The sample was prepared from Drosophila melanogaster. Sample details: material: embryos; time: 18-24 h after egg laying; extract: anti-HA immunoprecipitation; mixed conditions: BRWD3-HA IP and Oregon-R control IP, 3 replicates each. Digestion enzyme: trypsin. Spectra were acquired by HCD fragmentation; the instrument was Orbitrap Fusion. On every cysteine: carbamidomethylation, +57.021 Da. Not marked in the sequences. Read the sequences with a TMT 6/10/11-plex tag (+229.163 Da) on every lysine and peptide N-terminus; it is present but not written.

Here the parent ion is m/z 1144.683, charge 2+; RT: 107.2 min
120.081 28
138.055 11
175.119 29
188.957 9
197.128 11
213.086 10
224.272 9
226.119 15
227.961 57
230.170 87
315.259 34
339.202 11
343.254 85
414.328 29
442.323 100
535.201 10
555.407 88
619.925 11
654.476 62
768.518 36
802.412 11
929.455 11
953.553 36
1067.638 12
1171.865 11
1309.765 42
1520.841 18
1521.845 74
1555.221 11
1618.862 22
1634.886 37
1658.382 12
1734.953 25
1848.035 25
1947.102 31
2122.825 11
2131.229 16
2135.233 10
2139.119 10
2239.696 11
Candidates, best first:
1) LVLVNPDELLPQLQQALR, probability 90%
PTMs: only the fixed ones; Calculated monoisotopic mass: 2287.3467 Da; Share of listed intensity explained: 58%; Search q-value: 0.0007; Organism: Drosophila melanogaster; Observed mass: 2287.351 Da
Explained peaks: 175.119 is y1 | 213.086 is int(PD) | 226.119 is int(PQ) | 230.170 is tag ion | 315.259 is a1 | 339.202 is int(LPQ) | 343.254 is b1 | 414.328 is a2 | 442.323 is b2 | 555.407 is b3 | 654.476 is b4 | 768.518 is b5 | 953.553 is y8 | 1520.841 is y13 | 1634.886 is y14